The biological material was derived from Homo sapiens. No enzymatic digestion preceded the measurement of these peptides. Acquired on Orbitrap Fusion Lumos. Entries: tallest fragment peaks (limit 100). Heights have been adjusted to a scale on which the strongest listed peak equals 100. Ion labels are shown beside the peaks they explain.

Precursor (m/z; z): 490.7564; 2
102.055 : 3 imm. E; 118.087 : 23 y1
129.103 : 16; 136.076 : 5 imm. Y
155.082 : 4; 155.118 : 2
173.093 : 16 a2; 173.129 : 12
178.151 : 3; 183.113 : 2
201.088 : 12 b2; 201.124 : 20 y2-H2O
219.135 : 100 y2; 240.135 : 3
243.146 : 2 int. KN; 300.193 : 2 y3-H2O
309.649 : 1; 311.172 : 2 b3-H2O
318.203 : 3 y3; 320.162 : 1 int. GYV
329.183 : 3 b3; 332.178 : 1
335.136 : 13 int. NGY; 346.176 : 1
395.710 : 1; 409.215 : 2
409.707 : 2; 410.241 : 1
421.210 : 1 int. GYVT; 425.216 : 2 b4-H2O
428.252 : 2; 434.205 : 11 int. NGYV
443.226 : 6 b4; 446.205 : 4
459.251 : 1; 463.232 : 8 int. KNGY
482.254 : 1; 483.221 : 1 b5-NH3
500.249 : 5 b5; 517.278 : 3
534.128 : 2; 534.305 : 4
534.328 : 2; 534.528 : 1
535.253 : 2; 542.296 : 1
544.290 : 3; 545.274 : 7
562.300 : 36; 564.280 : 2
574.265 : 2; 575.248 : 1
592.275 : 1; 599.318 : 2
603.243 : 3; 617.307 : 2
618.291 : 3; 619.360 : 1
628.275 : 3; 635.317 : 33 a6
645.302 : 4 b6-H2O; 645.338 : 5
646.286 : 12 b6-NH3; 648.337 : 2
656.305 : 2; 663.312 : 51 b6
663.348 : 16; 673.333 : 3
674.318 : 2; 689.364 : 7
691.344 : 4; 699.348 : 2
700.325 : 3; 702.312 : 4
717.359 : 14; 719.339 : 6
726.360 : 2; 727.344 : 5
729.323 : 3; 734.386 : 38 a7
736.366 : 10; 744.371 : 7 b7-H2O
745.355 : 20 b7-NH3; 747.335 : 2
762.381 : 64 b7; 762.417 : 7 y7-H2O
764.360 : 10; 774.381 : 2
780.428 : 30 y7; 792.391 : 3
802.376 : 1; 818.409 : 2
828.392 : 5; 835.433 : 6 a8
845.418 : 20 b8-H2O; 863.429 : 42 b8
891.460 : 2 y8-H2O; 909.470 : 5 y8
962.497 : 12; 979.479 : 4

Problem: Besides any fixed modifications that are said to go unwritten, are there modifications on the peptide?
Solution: None to report.

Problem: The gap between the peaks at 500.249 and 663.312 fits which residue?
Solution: That is a gap of 163.063, so it matches tyrosine (Y) (residue mass 163.063).

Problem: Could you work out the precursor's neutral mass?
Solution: It is 979.498 Da, since (m/z − 1.00728) × 2 gives that value.

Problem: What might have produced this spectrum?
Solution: AEKNGYVTV
Posterior probability: 99%
Not ruled out: none found